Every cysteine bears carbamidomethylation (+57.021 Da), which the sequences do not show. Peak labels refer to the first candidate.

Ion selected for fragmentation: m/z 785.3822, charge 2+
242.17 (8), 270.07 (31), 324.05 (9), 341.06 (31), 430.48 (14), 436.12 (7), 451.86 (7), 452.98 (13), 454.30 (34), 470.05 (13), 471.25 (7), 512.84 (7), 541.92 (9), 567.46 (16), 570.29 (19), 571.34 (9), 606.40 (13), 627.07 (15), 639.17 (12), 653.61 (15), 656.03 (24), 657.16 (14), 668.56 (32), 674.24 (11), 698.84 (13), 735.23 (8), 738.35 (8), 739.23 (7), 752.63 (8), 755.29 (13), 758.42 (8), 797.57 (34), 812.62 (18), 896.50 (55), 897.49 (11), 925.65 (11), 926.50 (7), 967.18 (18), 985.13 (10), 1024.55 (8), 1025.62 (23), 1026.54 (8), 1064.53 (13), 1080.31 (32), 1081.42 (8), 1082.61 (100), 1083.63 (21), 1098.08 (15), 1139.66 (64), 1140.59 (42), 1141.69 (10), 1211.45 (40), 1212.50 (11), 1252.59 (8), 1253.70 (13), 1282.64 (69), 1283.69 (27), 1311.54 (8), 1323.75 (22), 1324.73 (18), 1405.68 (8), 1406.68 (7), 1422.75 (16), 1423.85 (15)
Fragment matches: 454.30 y4 | 567.46 y5 | 668.56 y6 | 797.57 y7 | 896.50 y8 | 1025.62 y9 | 1082.61 y10 | 541.92 y10++ | 1211.45 y11 | 606.40 y11++ | 1282.64 y12 | 698.84 y13++ | 674.24 b6 | 436.12 y4-H2O | 1064.53 y10-H2O | 270.07 b2-H2O | 470.05 b4-H2O | 755.29 b7-H2O | 1405.68 b13-H2O | 341.06 y3 or b3-H2O | 897.49 y8 M+1 | 1026.54 y9 M+1 | 1083.63 y10 M+1 | 1212.50 y11 M+1 | 1283.69 y12 M+1
Match: (+26)-M(ox)NAEGEVETILGHK (prob. 0.75) or anything else (prob. 0.25)
Neutral mass: 1568.750 Da

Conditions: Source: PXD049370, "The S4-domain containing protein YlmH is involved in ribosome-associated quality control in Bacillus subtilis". The sample derives from Bacillus subtilis subsp. subtilis str. 168. The sample: strain: 168; material: cells; medium: LB; extract: anti-FLAG affinity pull-down, in-gel tryptic digest. The peptides result from digestion with trypsin. For these measurements the instrument was Q Exactive Plus. Fragment masses are of low resolution, good to about 0.5 m/z.